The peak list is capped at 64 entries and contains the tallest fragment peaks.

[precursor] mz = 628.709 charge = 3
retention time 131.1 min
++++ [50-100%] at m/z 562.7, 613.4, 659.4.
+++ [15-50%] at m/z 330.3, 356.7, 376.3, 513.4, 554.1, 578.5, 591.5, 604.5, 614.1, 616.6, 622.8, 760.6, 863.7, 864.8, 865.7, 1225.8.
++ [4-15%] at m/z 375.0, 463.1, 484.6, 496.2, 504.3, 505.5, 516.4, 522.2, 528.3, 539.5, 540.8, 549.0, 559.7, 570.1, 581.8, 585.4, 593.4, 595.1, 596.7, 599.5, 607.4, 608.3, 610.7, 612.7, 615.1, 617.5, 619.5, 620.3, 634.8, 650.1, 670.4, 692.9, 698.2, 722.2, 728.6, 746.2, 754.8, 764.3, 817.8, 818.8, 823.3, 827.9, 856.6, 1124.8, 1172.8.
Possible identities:
1. [TMT6plex]-NRPDVLTVTPWK[TMT6plex] (99%)
Modified residues: a TMT 6/10/11-plex tag on the N-terminus and a TMT 6/10/11-plex tag on K12
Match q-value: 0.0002
Protein match: N-acetyllactosaminide alpha-1,3-galactosyltransferase (Ggta1, P23336)
Location: 119-130
Measured neutral mass: 1883.105 Da
Residues the ladder does not order: N1-R2, P3-D4, V5-L6, P10-W11
Peak annotations: 659.4 is y3; 613.4 is b9++; 562.7 is b8++; 604.5 is b9-H2O++; 356.7 is b4++; 760.6 is y4; 622.8 is precursor-H2O+++; 513.4 is b7++; 376.3 is y1; 554.1 is b8-H2O++; 1225.8 is b9; 330.3 is y3++; 1124.8 is b8; 746.2 is b11-H2O++; 692.9 is y10++; 1172.8 is y8; 463.1 is b6++

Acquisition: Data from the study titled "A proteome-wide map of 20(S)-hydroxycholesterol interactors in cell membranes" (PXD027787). Sample species: Mus musculus. Digestion protease: trypsin. Fragmentation mode: CID. The fragment scans are low resolution (about ±0.5 m/z).